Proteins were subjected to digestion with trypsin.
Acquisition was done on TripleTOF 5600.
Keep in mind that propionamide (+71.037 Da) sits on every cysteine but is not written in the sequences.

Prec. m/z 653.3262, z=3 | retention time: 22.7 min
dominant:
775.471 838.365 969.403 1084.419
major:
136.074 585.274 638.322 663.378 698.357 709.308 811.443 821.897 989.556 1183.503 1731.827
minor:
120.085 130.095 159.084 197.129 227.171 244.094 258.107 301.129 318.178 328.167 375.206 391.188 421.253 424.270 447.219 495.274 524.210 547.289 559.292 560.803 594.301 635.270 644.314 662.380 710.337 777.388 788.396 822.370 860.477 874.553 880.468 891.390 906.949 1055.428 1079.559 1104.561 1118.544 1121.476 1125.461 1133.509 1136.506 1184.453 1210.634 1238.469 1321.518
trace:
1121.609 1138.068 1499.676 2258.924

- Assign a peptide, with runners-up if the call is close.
  KKYELLVDMEDFEGNK
ID confidence: near certain, 99%

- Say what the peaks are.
  136.07 -> imm. Y | 318.18 -> y3 | 447.22 -> y4 | 560.80 -> b9^2+ | 662.38 -> b5 | 709.31 -> y6 | 775.47 -> b6 | 838.37 -> y7 | 874.55 -> b7 | 969.40 -> y8 | 989.56 -> b8 | 1084.42 -> y9 | 1183.50 -> y10

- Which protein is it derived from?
  Fibrinogen C-terminal domain-containing protein (LOC127374614, A0A8C4DSV2), residues 139 to 154.

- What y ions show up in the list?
  y3, y4, y6, y7, y8, y9 and y10.